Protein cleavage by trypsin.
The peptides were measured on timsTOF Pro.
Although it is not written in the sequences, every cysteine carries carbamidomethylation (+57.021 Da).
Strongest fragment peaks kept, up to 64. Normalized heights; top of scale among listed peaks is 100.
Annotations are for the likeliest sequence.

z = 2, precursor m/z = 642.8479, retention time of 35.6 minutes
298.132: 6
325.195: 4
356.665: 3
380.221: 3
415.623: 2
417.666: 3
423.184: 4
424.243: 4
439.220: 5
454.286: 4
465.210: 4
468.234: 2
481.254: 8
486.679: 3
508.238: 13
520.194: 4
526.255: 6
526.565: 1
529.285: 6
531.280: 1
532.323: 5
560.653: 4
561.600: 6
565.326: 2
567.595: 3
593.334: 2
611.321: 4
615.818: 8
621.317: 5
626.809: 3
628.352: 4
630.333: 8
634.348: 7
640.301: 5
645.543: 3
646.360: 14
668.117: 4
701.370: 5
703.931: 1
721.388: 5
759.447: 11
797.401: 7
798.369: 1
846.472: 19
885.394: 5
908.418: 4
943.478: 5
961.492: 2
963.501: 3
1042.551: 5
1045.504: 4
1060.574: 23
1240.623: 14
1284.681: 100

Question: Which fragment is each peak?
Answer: 1284.681 = p | 1060.574 = y9 | 846.472 = y7 | 646.360 = y5 | 508.238 = b5-H2O | 759.447 = y6 | 481.254 = y8++ | 634.348 = p-NH3++ | 526.255 = b5 | 439.220 = b4 | 1042.551 = y9-H2O | 621.317 = b6-H2O | 943.478 = y8-H2O | 532.323 = y4 | 628.352 = y5-H2O | 380.221 = y6++ | 961.492 = y8

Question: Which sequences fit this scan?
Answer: [-17.0265]-QLVDSINTQRK
Est. probability: 99%

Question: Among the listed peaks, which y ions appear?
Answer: y4, y5, y6, y7, y8 and y9.

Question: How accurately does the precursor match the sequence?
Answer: A theoretical m/z of 642.8490 puts the error at -1.6 ppm.

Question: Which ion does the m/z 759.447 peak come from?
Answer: The ion observed at m/z 759.447 is y6. It represents the last 6 residues (INTQRK), charge 1+.

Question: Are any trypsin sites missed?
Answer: n = 1; after R10.